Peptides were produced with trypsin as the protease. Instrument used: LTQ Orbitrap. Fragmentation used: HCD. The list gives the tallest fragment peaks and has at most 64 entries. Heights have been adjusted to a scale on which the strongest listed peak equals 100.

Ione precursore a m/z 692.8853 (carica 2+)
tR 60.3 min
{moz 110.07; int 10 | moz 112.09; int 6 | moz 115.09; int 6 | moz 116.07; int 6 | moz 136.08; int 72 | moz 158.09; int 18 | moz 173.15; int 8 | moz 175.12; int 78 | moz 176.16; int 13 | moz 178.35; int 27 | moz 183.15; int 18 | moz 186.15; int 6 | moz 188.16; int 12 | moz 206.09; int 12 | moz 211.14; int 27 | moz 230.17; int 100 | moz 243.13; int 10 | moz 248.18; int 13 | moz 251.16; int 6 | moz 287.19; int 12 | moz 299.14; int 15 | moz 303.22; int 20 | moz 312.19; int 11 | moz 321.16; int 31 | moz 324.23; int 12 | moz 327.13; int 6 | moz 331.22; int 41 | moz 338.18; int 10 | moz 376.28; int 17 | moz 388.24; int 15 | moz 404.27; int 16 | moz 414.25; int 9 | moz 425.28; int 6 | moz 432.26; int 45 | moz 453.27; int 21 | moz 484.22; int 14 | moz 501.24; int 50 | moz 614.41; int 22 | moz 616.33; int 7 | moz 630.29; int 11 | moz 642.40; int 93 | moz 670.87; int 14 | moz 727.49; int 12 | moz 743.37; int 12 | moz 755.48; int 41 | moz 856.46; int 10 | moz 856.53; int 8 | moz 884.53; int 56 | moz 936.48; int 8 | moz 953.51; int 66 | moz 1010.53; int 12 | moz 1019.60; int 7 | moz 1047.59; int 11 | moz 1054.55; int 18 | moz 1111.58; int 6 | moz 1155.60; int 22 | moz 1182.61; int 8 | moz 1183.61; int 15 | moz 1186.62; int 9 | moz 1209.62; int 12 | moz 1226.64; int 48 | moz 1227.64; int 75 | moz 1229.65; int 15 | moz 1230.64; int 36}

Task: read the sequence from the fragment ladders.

The precursor ion (m/z 692.8853, charge 2+) has a neutral mass of 1383.756 Da.

y ions, from the C-terminus, starting at water plus a proton (19.018):
y1 175.12: +156.10 = R
y2 338.18: +163.06 = Y
y3 501.24: +163.06 = Y
y4 630.29: +129.05 = E
y5 743.37: +113.08 = L/I
y6 856.46: +113.09 = L/I
y7 953.51: +97.05 = P
y8 1054.55: +101.04 = T
Step from the last y ion to MH+: 330.21 = T with the terminal +229.16

b series | from N-terminus | start H+ (1.007):
b1 331.22: +330.21 = T with the terminal +229.16
b2 432.26: +101.04 = T
b4 642.40: +210.14 = perhaps L/I + P (order unknown)
b5 755.48: +113.08 = L/I
b6 884.53: +129.05 = E
b7 1047.59: +163.06 = Y
Whole peptide (MH+, less water) minus the last b ion: 319.16 = perhaps R + Y (order unknown)

Match = [TMT6plex]-TTPLIEYYR, mass (calc.) = 1383.760 Da. The mass differences alone cannot distinguish L from I.

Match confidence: 99%
Ions assigned: 112.09 imm R-NH3, 136.08 imm Y, 158.09 y1-NH3, 175.12 y1, 183.15 int(PL-CO), 211.14 int(PL), 230.17 whole tag, 243.13 int(IE), 299.14 int(YY-CO), 303.22 a1, 312.19 int(TPL), 321.16 y2-NH3, 324.23 int(PLI), 327.13 int(YY), 331.22 b1, 338.18 y2, 404.27 a2, 414.25 b2-H2O, 425.28 int(TPLI), 432.26 b2, 453.27 int(PLIE), 484.22 y3-NH3, 501.24 y3, 614.41 a4, 616.33 int(PLIEY), 630.29 y4, 642.40 b4, 727.49 a5, 743.37 y5, 755.48 b5, 856.46 y6, 856.53 a6, 884.53 b6, 936.48 y7-NH3, 953.51 y7, 1019.60 a7, 1047.59 b7, 1054.55 y8